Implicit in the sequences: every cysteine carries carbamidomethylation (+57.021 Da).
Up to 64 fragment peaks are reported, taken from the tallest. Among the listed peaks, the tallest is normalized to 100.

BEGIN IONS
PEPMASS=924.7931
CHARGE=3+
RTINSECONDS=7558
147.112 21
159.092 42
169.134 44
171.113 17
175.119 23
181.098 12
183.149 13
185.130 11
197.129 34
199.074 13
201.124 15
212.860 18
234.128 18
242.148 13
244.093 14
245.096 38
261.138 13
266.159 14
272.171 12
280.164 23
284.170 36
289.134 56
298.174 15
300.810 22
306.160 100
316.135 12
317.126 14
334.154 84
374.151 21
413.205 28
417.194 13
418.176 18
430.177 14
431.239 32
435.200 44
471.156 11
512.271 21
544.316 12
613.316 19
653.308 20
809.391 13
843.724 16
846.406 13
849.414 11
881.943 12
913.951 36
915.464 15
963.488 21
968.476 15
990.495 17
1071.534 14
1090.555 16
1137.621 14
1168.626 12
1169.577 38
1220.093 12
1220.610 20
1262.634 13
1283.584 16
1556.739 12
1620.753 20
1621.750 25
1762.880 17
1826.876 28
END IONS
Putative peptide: WFTPVSEVPLCGHATM(ox)ASAAVLFHK, 90%
Mods: oxidation on M16 | Calculated monoisotopic mass: 2771.3564 Da | Share of listed intensity explained: 53% | Cleavages seen: 11 of 24 | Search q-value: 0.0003 | Order not shown by the fragments: W1-F2, P4-V5, S6-E7, P9-H13, A14-T15, M16-V21
Assigned peaks:
147.112  y(1)
159.092  imm. W
169.134  internal-PV-CO
171.113  internal-AV
197.129  internal-PV
242.148  internal-AAV
266.159  y(2)-H2O
280.164  internal-TPV-H2O
284.170  y(2)
298.174  internal-TPV
306.160  a(2)
334.154  b(2)
417.194  b(3)-H2O
431.239  y(3)
435.200  b(3)
512.271  internal-PVSEV
544.316  y(4)
613.316  b(5)-H2O
913.951  y(17)^2
963.488  y(18)^2
1071.534  y(20)^2
1090.555  y(10)
1169.577  y(22)^2
1220.093  y(23)^2
1262.634  y(12)
1826.876  y(17)

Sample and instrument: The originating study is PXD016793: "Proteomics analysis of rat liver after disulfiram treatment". Organism(s): Rattus norvegicus. Sample details: strain: Sprague-Dawley; material: liver; treatment: none (standard diet alone); dose: 0 mg/kg body weight; medium: standard diet; time: 12 weeks. Proteolysis: trypsin. The measurements used Q Exactive as the mass spectrometer and HCD for fragmentation.